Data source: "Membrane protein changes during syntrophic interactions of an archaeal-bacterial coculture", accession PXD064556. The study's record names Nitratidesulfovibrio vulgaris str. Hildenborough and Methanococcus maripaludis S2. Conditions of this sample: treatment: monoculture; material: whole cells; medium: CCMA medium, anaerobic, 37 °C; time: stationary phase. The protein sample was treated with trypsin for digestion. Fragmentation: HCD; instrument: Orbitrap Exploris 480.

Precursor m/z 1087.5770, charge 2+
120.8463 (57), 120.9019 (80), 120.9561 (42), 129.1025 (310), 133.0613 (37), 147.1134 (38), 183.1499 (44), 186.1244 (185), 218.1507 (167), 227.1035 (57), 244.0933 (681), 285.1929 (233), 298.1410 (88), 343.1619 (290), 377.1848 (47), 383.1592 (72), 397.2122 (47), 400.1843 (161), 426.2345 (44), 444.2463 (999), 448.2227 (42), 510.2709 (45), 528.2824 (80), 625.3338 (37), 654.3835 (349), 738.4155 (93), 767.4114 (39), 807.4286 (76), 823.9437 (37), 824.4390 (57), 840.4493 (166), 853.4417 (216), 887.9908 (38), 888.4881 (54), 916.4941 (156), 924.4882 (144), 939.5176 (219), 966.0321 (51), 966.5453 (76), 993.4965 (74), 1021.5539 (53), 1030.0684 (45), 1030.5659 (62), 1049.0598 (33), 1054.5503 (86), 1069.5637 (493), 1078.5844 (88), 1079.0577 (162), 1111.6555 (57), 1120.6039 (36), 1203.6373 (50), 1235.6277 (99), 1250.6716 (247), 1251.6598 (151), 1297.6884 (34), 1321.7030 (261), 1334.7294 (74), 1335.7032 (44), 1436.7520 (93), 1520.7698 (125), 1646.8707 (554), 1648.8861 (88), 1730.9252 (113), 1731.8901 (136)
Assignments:
147.1134  y1 +K
218.1507  y2 +A
444.2463  y4 +PE
654.3835  y6 +PI
840.4493  y8 +GE
939.5176  y9 +V
1054.5503  y10 +D
1250.6716  y12 +PV
1321.7030  y13 +A
1436.7520  y14 +D
1646.8707  y16 +PL
823.9437  y16++
887.9908  y17++ +K
916.4941  y18++ +G
966.0321  y19++ +V
1030.0684  y20++ +Q
244.0933  b2 +DQ
343.1619  b3 +V
400.1843  b4 +G
528.2824  b5 +K
625.3338  b6 +P
738.4155  b7 +L
853.4417  b8 +D
924.4882  b9 +A
1120.6039  b11 +PV
1235.6277  b12 +D
1520.7698  b15 +VGE
1730.9252  b17 +PI
129.1025  y1-H2O
426.2345  y4-H2O
1021.5539  y20-NH3++
383.1592  b4-NH3
510.2709  b5-H2O
1078.5844  prec-H2O++
1079.0577  prec-NH3++
186.1244  int GK
227.1035  int EP
285.1929  int VGK
298.1410  int PEA
397.2122  int PLDA
824.4390  y16++ iso1
888.4881  y17++ iso1
1030.5659  y20++ iso1
Rank 1: DQVGKPLDAPVDVGEPIPEAK
Confidence: high, 99%
Modifications: none
Elemental formula: C96H156N24O33
Monoisotopic mass: 2173.1267 Da
Intensity explained: 80%
Cleavages seen: 16 of 20
From protein: Methyl-coenzyme M reductase subunit gamma (mcrG, Q6LWZ6)
Position in protein: 193-213
Protein's organism: Methanococcus maripaludis